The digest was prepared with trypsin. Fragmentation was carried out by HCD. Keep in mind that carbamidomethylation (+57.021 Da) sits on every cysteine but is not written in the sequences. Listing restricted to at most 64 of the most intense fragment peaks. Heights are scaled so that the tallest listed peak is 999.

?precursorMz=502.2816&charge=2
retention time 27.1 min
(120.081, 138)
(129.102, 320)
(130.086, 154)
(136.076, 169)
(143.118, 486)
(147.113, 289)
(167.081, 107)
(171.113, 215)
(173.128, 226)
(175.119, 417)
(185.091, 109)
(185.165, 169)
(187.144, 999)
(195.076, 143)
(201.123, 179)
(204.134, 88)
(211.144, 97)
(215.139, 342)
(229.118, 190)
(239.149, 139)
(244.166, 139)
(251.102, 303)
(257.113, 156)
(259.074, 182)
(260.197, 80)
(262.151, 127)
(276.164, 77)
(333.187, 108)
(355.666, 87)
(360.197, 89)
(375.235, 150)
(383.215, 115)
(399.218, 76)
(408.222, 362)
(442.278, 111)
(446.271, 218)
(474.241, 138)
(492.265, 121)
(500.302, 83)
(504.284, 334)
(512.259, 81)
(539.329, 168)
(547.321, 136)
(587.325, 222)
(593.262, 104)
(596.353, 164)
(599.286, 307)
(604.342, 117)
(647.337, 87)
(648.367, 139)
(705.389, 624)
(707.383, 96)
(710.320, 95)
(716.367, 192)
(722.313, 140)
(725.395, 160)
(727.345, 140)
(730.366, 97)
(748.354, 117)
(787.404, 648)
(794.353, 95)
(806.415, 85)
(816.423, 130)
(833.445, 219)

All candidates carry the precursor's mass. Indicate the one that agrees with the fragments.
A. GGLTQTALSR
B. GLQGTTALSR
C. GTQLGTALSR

Option B. The b and y ion matches total 5 for A, 9 for B and 6 for C.

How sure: 99%
Annotation: y1 (175.119), y2 (262.151), y3 (375.235), y4 (446.271), y5 (547.321), y6 (648.367), y7 (705.389), y8 (833.445), b2 (171.113), y8-NH3 (816.423), y8-H2O 2+ (408.222), a2 (143.118)